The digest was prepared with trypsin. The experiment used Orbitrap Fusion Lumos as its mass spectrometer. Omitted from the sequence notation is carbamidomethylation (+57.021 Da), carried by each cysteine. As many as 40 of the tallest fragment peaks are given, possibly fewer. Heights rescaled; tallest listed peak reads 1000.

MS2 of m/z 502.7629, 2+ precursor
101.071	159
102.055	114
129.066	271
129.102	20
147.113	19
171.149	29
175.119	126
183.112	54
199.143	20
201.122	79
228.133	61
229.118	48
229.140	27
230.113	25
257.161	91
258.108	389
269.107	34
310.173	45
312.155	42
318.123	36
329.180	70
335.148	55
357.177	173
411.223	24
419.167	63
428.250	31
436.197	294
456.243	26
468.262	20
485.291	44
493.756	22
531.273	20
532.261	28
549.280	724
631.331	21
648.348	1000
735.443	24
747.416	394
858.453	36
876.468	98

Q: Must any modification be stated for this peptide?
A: No.

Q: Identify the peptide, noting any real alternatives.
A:
1. GAEVVLTCR (prob. 99%)

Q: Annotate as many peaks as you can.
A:
m/z 101.071: a2
m/z 102.055: imm E
m/z 129.066: b2
m/z 171.149: int VV-CO
m/z 175.119: y1
m/z 199.143: int VV
m/z 201.122: int EV-CO
m/z 229.118: int EV
m/z 230.113: a3
m/z 258.108: b3
m/z 318.123: y2-NH3
m/z 329.180: a4
m/z 335.148: y2
m/z 357.177: b4
m/z 419.167: y3-NH3
m/z 428.250: a5
m/z 436.197: y3
m/z 456.243: b5
m/z 493.756: p-H2O++
m/z 531.273: y4-H2O
m/z 549.280: y4
m/z 648.348: y5
m/z 747.416: y6
m/z 858.453: y7-H2O